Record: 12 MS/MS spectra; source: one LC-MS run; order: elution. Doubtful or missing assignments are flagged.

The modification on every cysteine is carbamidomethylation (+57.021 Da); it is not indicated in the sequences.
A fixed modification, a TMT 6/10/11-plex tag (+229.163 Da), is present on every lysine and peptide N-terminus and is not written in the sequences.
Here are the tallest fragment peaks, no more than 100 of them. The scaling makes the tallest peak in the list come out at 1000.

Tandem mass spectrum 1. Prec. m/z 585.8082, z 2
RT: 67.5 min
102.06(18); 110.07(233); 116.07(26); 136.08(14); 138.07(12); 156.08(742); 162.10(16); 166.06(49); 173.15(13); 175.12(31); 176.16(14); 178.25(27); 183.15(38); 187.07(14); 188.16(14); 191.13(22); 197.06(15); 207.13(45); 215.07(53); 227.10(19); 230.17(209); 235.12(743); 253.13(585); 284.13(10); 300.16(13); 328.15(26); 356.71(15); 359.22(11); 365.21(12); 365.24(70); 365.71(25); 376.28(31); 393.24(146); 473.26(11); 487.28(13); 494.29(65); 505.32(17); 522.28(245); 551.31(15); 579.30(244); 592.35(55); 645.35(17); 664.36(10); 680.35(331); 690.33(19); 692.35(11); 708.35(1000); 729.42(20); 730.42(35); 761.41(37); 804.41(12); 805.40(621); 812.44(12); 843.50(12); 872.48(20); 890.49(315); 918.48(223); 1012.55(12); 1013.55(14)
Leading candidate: YEGEPIPH
Match confidence: 99%
Calculated mass: 1169.5920 Da; Precursor mass error: +8.4 ppm; Matched intensity: 88%; Backbone bonds with an ion: 7 of 7; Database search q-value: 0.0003
Labelled peaks:
ion	m/z
b4	708.35
y2-H2O	235.12
y1	156.08
b5	805.40
y2	253.13
a4	680.35
a6	890.49
b2	522.28
b3	579.30
imm H	110.07
b6	918.48
whole tag	230.17
b1	393.24
a1	365.24
a2	494.29
b4-H2O	690.33
internal-EP	227.10
imm E	102.06
a3	551.31
imm Y	136.08
internal-EG	187.07
y1-H2O	138.07
internal-GEP	284.13

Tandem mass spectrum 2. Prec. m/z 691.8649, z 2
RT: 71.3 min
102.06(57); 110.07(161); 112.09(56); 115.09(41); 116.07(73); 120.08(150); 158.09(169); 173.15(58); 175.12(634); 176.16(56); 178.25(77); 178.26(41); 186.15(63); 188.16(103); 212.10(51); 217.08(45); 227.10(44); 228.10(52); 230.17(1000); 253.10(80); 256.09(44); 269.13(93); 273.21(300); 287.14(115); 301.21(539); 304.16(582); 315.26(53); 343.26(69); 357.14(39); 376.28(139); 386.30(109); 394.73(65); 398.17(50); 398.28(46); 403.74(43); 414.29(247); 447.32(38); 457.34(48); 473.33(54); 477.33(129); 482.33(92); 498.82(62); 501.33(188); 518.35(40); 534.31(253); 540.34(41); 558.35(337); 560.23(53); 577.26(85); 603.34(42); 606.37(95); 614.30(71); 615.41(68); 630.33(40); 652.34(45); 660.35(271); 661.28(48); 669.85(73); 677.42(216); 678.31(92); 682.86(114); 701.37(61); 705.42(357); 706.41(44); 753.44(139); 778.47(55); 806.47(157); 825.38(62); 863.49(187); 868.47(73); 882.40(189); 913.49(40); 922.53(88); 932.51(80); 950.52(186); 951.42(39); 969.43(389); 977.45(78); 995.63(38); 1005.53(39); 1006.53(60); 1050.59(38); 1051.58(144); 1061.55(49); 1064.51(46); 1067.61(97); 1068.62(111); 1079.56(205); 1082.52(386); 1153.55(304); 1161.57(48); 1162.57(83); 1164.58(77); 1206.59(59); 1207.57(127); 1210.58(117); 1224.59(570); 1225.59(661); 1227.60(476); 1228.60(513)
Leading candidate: ALSGFTGSEER
Match confidence: 99%
Calculated mass: 1381.7040 Da; Precursor mass error: +8.1 ppm; Matched intensity: 53%; Backbone bonds with an ion: 10 of 10; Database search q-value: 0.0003
Labelled peaks:
ion	m/z
whole tag	230.17
y1	175.12
y2	304.16
b1	301.21
y9	969.43
y10	1082.52
b5	705.42
b4	558.35
a1	273.21
b2	414.29
a5	677.42
b9	1079.56
y8	882.40
b3	501.33
b7	863.49
b8	950.52
y1-NH3	158.09
b6	806.47
imm F	120.08
y2-NH3	287.14
precursor-H2O^2	682.86
a2	386.30
y6	678.31
a8	922.53
y5	577.26
b8-H2O	932.51
y7	825.38
imm E	102.06
imm R-NH3	112.09
a6	778.47
a3	473.33
y5-NH3	560.23
b9-H2O	1061.55
y6-NH3	661.28
y10-H2O	1064.51
internal-SE	217.08
b4-H2O	540.34
y9-H2O	951.42

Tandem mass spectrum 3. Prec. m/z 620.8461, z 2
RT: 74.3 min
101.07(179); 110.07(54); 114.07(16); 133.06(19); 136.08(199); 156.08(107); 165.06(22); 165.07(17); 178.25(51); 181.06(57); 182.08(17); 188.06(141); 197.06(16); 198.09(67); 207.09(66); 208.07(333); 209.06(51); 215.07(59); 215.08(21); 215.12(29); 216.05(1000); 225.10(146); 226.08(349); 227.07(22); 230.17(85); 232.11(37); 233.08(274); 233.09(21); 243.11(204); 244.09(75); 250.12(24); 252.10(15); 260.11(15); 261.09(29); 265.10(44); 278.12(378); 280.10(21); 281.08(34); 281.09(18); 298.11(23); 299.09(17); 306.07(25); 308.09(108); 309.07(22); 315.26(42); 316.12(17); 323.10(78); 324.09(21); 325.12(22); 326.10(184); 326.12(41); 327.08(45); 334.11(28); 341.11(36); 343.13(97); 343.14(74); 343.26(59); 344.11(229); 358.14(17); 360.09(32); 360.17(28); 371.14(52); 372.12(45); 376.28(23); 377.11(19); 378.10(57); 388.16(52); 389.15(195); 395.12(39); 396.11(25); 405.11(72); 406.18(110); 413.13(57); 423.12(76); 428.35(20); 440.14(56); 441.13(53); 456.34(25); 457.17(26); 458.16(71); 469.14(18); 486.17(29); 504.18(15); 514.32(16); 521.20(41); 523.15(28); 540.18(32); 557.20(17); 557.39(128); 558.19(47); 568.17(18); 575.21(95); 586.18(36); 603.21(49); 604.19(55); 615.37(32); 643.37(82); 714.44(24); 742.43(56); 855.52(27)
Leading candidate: IGNEVLTEH
Match confidence: 60%
Next best: none of these [40%]
Labelled peaks:
ion	m/z
y1	156.08
whole tag	230.17
b4	643.37
b1	343.26
b5	742.43
imm H	110.07
a1	315.26
a4	615.37
b6	855.52
a5	714.44
b3	514.32

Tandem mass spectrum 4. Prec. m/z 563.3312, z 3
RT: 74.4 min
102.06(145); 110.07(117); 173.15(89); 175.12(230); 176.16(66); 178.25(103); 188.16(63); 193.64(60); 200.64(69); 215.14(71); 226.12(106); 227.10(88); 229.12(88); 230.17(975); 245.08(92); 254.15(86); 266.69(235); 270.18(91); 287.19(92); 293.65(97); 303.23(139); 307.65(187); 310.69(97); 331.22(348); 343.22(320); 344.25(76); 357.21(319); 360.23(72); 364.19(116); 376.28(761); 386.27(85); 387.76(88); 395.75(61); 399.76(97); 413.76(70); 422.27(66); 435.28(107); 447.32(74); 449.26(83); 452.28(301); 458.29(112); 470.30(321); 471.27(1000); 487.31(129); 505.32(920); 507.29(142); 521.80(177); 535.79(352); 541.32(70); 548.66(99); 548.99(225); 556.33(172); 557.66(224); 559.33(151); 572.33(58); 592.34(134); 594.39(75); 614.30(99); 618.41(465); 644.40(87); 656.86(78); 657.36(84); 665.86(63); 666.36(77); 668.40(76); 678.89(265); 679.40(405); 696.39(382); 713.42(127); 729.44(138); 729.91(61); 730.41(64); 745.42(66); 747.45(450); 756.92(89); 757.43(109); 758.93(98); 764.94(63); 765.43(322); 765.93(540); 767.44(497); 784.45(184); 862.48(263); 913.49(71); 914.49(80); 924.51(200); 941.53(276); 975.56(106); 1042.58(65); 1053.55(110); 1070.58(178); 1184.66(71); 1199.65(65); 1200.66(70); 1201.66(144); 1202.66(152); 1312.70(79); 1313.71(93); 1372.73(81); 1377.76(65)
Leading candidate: RTPQ[+0.9840]LDELEK
Match confidence: 95%
Calculated mass: 1686.9558 Da; Precursor mass error: +9.5 ppm; Matched intensity: 50%; Backbone bonds with an ion: 8 of 9; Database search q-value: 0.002
Labelled peaks:
ion	m/z
b6^2	471.27
whole tag	230.17
y2	505.32
y1	376.28
y3	618.41
y4	747.45
b4-NH3	696.39
b7^2	535.79
b2-NH3	470.30
b4^2	357.21
b6	941.53
y5	862.48
b6-NH3	924.51
b7	1070.58
y8 13C	1202.66
imm E	102.06
y8	1201.66
y4-H2O	729.44
b8^2	592.34
y2-H2O	487.31
b4	713.42
b7-NH3	1053.55
y6	975.56
b9 13C	1313.71
internal-DE	245.08
internal-PQ[+0.9840]	227.10
internal-LD	229.12
b1	386.27
b9^2 13C	657.36
b9	1312.70
b9^2	656.86
b5^2	413.76
a7	1042.58
b1^2	193.64

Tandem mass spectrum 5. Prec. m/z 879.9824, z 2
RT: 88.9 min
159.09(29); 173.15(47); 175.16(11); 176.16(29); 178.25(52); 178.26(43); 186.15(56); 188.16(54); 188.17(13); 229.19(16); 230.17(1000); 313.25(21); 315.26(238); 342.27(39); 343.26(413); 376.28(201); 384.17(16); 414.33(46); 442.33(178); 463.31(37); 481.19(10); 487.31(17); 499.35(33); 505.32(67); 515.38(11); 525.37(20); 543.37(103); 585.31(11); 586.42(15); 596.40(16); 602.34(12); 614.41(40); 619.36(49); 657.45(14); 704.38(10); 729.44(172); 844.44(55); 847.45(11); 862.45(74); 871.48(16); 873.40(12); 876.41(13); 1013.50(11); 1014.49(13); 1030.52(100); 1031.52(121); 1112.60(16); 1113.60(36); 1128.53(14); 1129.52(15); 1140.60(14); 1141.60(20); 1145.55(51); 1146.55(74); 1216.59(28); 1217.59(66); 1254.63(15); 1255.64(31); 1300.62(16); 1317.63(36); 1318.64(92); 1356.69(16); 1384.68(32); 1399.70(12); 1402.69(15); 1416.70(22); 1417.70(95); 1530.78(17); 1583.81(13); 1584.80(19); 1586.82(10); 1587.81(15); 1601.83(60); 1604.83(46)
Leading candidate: IVTADWN[-17.0265]GANEK
Match confidence: 70%
Next best: none of these [30%]
Labelled peaks:
ion	m/z
whole tag	230.17
b1	343.26
a1	315.26
y1	376.28
b2	442.33
b5	729.44
y7 13C	1031.52
b3	543.37
y7	1030.52
y2	505.32
y6	844.44
y8	1145.55
y3	619.36
a2	414.33
b4	614.41
y10	1317.63
imm W	159.09
y9	1216.59
y11	1416.70
b3-H2O	525.37
y2-H2O	487.31
a9	1112.60
y10-NH3	1300.62
b4-H2O	596.40
precursor-NH3^2	871.48
b10	1254.63
a4	586.42
y8-NH3	1128.53
b9	1140.60
y3-NH3	602.34
a3	515.38
y7-NH3	1013.50

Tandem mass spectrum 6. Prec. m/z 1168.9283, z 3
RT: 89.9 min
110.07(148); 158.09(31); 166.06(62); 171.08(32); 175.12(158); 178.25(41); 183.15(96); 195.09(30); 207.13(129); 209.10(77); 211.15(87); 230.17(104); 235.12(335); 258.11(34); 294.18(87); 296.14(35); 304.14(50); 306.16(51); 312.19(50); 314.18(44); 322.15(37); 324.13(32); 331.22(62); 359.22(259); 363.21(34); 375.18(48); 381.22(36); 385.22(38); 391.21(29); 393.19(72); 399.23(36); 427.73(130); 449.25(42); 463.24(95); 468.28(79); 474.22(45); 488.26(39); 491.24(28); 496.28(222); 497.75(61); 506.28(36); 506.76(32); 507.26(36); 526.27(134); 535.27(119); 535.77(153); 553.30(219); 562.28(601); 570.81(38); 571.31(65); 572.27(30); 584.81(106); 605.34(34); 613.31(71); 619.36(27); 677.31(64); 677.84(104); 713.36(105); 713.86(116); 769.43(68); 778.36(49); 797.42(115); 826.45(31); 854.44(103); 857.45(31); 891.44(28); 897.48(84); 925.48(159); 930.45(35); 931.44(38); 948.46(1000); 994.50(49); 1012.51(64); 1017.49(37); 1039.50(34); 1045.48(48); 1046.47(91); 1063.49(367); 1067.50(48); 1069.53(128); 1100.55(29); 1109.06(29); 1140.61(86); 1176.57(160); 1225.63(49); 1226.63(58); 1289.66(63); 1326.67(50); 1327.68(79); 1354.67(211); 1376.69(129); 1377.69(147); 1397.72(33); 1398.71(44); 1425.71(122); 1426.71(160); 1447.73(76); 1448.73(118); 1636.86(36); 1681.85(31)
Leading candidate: EHGPFGASGVGEAPLTSPHASIIN[+0.9840]GITDACGVR
Match confidence: 99%
Calculated mass: 3503.7306 Da; Precursor mass error: +9.3 ppm; Matched intensity: 90%; Backbone bonds with an ion: 25 of 32; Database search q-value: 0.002
Labelled peaks:
ion	m/z
y9	948.46
y5	562.28
y10	1063.49
internal-PH	235.12
b1	359.22
b2	496.28
b3	553.30
b12	1354.67
b13 13C	1426.71
y11	1176.57
b7	925.48
y1	175.12
b9^2 13C	535.77
imm H	110.07
y13 13C	1377.69
b9-H2O^2	526.27
b6^2	427.73
internal-PH-CO	207.13
y13	1376.69
b9	1069.53
b13	1425.71
b9^2	535.27
y14 13C	1448.73
b13^2 13C	713.86
b5	797.42
b10^2	584.81
b13^2	713.36
b12^2	677.84
whole tag	230.17
b6	854.44
internal-PL-CO	183.15
b7^2	463.24
y10-NH3	1046.47
internal-PL	211.15
internal-PLT-H2O	294.18
a7	897.48
a12 13C	1327.68
a2	468.28
internal-HA	209.10
y14	1447.73
internal-SPHA	393.19
b11^2	613.31
a5	769.43
y6	677.31
b8	1012.51
y12	1289.66
a1	331.22
b8-H2O^2	497.75
b11 13C	1226.63
internal-PHA	306.16
internal-PLT	312.19
internal-SPH-H2O	304.14
a12	1326.67
b11	1225.63
b8-H2O	994.50
y7	778.36
y10-H2O	1045.48
y4-NH3	474.22
y3-NH3	314.18
y9-NH3	931.44
internal-SPH	322.15
internal-PLTS	399.23
b8^2 13C	507.26
internal-PHASI	506.28
y9-H2O	930.45
internal-HAS	296.14
internal-GEA	258.11
a13	1397.72
b8^2	506.76
a6	826.45
y16	1681.85
y1-NH3	158.09
internal-HG	195.09
y4	491.24
y8	891.44
internal-PHASII	619.36

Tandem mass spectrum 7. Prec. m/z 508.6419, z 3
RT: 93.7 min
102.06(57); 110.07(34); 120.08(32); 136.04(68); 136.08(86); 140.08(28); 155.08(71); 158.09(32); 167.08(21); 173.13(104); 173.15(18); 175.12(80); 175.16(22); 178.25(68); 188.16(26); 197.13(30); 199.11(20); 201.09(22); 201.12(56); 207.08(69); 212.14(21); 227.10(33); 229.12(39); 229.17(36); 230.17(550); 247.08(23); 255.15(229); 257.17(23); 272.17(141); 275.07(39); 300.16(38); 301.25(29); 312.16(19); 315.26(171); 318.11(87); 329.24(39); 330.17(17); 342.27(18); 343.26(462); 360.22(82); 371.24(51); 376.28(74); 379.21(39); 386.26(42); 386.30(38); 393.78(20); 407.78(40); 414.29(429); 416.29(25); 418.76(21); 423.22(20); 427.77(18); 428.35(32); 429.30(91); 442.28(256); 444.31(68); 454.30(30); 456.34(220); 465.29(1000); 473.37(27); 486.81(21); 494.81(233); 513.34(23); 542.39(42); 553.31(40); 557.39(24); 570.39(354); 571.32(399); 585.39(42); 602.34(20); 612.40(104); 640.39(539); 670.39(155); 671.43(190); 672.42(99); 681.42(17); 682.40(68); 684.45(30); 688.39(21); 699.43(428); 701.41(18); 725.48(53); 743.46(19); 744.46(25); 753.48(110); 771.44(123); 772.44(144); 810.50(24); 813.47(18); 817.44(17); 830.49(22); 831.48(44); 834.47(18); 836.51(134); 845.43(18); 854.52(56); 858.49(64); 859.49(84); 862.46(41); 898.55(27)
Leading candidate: LAPELTVEAVPR
Match confidence: 99%
Calculated mass: 1522.8922 Da; Precursor mass error: +7.7 ppm; Matched intensity: 45%; Backbone bonds with an ion: 10 of 11; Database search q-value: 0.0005
Labelled peaks:
ion	m/z
whole tag	230.17
b4	640.39
b1	343.26
b2	414.29
y5	571.32
y4	442.28
y2-NH3	255.15
a1	315.26
y6	670.39
y2	272.17
b6-H2O	836.51
y7	771.44
b5	753.48
a4	612.40
y1	175.12
imm E	102.06
b6	854.52
a5	725.48
y3	371.24
y5-H2O	553.31
a2	386.30
internal-VEA	300.16
y1-NH3	158.09
internal-TVE-H2O	312.16
internal-TVE	330.17

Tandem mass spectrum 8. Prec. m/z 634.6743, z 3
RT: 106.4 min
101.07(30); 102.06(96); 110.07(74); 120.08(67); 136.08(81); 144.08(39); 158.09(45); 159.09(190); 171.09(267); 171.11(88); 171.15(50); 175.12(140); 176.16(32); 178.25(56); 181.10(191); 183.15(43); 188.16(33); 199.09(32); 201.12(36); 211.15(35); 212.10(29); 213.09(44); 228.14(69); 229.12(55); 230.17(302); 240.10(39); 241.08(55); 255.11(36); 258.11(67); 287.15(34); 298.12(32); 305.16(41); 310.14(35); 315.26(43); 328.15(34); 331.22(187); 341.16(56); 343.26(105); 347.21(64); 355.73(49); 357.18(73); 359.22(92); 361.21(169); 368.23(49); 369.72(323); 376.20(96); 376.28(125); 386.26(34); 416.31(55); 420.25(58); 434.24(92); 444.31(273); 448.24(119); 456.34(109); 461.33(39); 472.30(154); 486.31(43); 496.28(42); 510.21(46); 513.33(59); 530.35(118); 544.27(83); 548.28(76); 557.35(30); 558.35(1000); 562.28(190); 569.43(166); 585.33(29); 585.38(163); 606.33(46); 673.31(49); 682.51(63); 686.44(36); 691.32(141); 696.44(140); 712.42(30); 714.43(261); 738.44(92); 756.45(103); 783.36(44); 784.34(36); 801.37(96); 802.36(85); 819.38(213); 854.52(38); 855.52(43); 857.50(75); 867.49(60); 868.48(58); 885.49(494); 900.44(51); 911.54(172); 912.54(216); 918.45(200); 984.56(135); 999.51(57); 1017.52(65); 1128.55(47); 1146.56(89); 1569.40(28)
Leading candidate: not identified

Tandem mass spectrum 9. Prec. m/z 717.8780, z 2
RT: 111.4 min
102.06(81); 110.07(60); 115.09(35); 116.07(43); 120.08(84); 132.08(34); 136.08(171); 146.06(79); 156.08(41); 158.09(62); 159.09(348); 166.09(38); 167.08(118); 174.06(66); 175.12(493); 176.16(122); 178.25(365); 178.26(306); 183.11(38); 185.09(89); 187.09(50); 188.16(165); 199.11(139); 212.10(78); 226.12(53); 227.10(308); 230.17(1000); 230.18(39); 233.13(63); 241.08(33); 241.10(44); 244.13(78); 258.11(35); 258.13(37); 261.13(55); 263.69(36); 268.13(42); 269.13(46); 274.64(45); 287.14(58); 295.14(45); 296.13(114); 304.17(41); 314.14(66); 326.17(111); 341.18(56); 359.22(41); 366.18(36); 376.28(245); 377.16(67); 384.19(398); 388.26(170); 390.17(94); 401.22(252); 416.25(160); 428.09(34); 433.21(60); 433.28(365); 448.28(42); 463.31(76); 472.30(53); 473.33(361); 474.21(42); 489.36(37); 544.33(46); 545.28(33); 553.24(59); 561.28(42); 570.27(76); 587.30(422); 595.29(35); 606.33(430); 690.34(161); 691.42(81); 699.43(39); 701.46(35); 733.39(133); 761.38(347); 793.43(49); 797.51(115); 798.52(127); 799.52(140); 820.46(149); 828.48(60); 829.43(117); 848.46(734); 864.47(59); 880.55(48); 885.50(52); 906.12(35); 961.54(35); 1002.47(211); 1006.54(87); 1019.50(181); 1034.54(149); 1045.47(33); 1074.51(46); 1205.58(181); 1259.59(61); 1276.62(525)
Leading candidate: WW[+3.9949]LEWPER
Match confidence: 90%
Calculated mass: 1433.7295 Da; Precursor mass error: +8.3 ppm; Matched intensity: 44%; Backbone bonds with an ion: 6 of 7; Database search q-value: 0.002
Labelled peaks:
ion	m/z
whole tag	230.17
b4	848.46
y1	175.12
b2	606.33
y4	587.30
y3-NH3	384.19
imm W	159.09
y3	401.22
y7-NH3	1002.47
y7	1019.50
a1	388.26
b1	416.25
a4	820.46
b5	1034.54
y6	829.43
a5	1006.54
a3	691.42
imm E	102.06
y4-NH3	570.27
y1-NH3	158.09
internal-W[+3.9949]LE	433.21
y2-NH3	287.14
y2	304.17

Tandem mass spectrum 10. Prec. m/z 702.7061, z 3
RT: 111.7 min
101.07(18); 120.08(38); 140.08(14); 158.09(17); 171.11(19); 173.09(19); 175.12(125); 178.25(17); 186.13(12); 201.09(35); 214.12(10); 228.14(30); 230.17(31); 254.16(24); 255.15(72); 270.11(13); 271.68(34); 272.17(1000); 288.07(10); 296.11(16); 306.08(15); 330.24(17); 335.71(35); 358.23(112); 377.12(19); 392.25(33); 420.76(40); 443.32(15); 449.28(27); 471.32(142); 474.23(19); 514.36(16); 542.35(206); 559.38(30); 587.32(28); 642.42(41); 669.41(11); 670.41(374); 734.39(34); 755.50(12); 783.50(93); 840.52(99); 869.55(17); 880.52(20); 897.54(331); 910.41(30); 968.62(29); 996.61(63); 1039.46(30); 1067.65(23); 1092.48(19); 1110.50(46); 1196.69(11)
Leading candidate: unassigned

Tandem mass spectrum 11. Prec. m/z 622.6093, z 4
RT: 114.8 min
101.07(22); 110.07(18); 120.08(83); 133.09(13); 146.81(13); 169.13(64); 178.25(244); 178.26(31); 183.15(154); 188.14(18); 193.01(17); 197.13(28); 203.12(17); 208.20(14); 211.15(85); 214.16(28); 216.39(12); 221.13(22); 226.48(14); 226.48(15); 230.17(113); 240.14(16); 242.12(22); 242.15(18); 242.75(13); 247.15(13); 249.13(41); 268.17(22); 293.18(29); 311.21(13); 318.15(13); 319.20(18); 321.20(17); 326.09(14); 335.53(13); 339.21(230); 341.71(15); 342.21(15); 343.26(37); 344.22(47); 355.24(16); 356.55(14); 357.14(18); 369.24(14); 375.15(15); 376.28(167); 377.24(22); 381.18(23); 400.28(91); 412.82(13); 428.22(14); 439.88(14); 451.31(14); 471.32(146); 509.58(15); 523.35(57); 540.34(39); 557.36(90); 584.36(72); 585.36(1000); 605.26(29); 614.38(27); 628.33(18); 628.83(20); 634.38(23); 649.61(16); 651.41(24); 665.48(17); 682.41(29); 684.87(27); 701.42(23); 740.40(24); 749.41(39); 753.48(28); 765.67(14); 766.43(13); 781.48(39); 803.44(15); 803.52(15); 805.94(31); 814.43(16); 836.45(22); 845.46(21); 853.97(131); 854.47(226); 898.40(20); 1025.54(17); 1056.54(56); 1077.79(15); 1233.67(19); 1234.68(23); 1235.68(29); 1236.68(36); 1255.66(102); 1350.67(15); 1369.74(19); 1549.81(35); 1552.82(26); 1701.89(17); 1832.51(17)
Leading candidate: LGANPVPIQIPIGAEDQFK and a sodium ion in place of a proton (+21.982 Da), position not fixed by the fragments
Match confidence: 90%
Labelled peaks:
ion	m/z
b4	585.36
internal-PIQ	339.21
y13^2 13C	854.47
y1	376.28
internal-PI-CO	183.15
b3	471.32
y13^2	853.97
whole tag	230.17
y9	1255.66
b2	400.28
a4	557.36
internal-PI	211.15
imm F	120.08
internal-PV-CO	169.13
y2	523.35
b6	781.48
y4-NH3	749.41
b1	343.26
internal-PIGAE[+21.9819]D	605.26
b5	682.41
internal-PV	197.13
a6	753.48
internal-IQ-CO	214.16
y10^2	684.87
y11-NH3^2	740.40
y3	651.41
y3-NH3	634.38
imm Q	101.07
internal-PIG	268.17
y13-NH3^2	845.46
y9^2 13C	628.83
internal-IQ	242.15
y9^2	628.33
internal-IQI	355.24
y4	766.43

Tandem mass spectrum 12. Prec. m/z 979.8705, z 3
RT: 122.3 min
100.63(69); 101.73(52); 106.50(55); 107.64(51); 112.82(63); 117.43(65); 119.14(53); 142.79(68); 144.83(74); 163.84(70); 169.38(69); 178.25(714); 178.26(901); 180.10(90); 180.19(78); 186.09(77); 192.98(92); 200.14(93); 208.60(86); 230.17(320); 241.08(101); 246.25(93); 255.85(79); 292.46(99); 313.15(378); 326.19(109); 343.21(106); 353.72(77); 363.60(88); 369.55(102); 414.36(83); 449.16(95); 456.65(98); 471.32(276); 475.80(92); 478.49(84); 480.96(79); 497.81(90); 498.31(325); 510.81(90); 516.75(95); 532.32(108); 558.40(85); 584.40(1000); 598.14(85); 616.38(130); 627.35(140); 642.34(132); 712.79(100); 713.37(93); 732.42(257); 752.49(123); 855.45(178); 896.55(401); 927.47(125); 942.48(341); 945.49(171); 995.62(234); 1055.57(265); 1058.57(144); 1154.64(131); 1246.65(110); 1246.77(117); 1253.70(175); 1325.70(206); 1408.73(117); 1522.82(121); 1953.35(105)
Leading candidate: AGILP[+15.9949]AQVEEVIM[+15.9949]GNVLSAAAGQNPAR
Match confidence: 25%
Next best: none of these [75%]
Labelled peaks:
ion	m/z
b4	584.40
b7	896.55
internal-P[+15.9949]AQ	313.15
y10	942.48
whole tag	230.17
b3	471.32
y11	1055.57
b8	995.62
y14	1325.70
y9	855.45
b10	1253.70
y6	642.34
y12	1154.64
y15-CH4SO	1408.73
y3-NH3	326.19
y3	343.21
y7	713.37

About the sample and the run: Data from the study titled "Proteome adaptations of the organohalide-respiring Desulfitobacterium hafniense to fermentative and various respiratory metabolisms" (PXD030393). Species of origin: Desulfitobacterium hafniense DCB-2. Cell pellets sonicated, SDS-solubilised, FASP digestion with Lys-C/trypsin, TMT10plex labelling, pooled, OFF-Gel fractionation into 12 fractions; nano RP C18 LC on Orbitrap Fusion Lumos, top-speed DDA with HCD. Conditions of this sample: strain: DCB-2; material: cells; extract: OFF-Gel peptide fraction; fraction: 02. The proteins had been digested by trypsin. How were the spectra acquired? On Orbitrap Fusion Lumos, using HCD.